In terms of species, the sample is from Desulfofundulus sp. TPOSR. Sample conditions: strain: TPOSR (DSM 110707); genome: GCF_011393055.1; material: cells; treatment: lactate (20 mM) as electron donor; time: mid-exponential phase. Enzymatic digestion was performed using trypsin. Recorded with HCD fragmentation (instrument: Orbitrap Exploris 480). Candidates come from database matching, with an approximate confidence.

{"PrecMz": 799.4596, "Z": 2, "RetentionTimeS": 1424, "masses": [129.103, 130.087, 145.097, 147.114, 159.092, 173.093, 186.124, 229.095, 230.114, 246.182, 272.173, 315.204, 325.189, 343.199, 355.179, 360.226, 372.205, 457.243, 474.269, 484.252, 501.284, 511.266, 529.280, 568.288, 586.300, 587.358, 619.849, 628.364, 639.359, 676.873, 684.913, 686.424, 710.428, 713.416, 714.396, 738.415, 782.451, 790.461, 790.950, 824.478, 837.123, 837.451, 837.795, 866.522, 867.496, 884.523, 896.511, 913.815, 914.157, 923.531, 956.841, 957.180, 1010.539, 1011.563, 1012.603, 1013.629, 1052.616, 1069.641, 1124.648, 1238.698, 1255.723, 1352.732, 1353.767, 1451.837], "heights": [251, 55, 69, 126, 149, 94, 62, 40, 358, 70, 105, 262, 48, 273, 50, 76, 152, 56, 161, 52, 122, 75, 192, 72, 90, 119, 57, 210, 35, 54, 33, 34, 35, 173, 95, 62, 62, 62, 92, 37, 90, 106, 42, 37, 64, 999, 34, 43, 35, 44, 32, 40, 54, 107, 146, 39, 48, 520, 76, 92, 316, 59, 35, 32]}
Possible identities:
  TAGLWGKPTVINNVK, probability 0.99
Modified residues: none | Monoisotopic mass: 1596.8988 Da | Precursor error: +3.7 ppm | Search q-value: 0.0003 | Observed mass: 1596.905 Da | Specificity: one end was not made by the enzyme | Stretches of unproven order: T1-A2, P8-T9
Interpreted peaks:
129.10  y(1)-H2O
130.09  y(1)-NH3
145.10  a(2)
147.11  y(1)
159.09  immonium W
173.09  b(2)
186.12  int GK
229.10  int NN
230.11  b(3)
246.18  y(2)
315.20  a(4)
325.19  b(4)-H2O
343.20  b(4)
360.23  y(3)
372.21  int WGK
457.24  y(4)-NH3
474.27  y(4)
501.28  a(5)
511.27  b(5)-H2O
529.28  b(5)
568.29  b(6)-H2O
586.30  b(6)
587.36  y(5)
619.85  b(12)²⁺
628.36  y(11)²⁺
676.87  b(13)²⁺
684.91  y(12)²⁺
686.42  y(6)
713.42  y(13)²⁺
714.40  b(7)
790.46  parent-H2O²⁺
790.95  parent-NH3²⁺
867.50  y(8)-NH3
884.52  y(8)
1011.56  b(10)
1052.62  y(10)-NH3
1069.64  y(10)
1124.65  b(11)
1238.70  b(12)
1255.72  y(11)
1352.73  b(13)